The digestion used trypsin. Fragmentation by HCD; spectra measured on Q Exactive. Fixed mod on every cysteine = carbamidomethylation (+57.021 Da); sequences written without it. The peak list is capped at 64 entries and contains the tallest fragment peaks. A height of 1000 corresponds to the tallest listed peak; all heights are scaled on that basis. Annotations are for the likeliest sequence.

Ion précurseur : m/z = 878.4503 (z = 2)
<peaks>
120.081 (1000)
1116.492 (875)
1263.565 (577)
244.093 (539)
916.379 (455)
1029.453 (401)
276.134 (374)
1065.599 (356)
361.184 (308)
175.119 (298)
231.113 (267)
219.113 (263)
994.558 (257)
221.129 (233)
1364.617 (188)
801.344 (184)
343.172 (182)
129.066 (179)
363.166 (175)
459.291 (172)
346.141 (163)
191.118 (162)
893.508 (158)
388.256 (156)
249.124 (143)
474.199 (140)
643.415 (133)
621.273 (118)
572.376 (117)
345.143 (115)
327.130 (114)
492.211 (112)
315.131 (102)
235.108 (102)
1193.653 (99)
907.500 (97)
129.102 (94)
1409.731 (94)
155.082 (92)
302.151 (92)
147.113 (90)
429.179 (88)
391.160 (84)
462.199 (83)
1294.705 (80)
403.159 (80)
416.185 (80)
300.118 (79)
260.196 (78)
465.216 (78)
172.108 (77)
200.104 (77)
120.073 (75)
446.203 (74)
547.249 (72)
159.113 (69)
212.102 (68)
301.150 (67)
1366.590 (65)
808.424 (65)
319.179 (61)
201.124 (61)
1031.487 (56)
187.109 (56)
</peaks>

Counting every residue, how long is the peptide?
The peptide has 18 residues.

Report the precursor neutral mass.
The expression (m/z − 1.00728) × 2 evaluates to 1754.886 Da.

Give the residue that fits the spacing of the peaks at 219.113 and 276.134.
A gap of 57.021 fits glycine (G), residue mass 57.021.

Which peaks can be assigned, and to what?
imm. F 120.08
GAD internal 244.09
b3 276.13
y11 1065.60
b2 219.11
y10 994.56
y5 459.29
a2 191.12
y9 893.51
y4 388.26
y7 643.42
y6 572.38
DTQ internal 345.14
DTQ-H2O internal 327.13
AGAD internal 315.13
y12 1193.65
y1-H2O 129.10
y14 1409.73
y1 147.11
b5 462.20
y13 1294.71
y2 260.20
AGA internal 200.10
TQA internal 301.15

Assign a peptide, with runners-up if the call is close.
FAGADTQATSYALAGALK
Reliability: 0.99

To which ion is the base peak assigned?
m/z 120.081 = imm. F; the immonium ion of phenylalanine.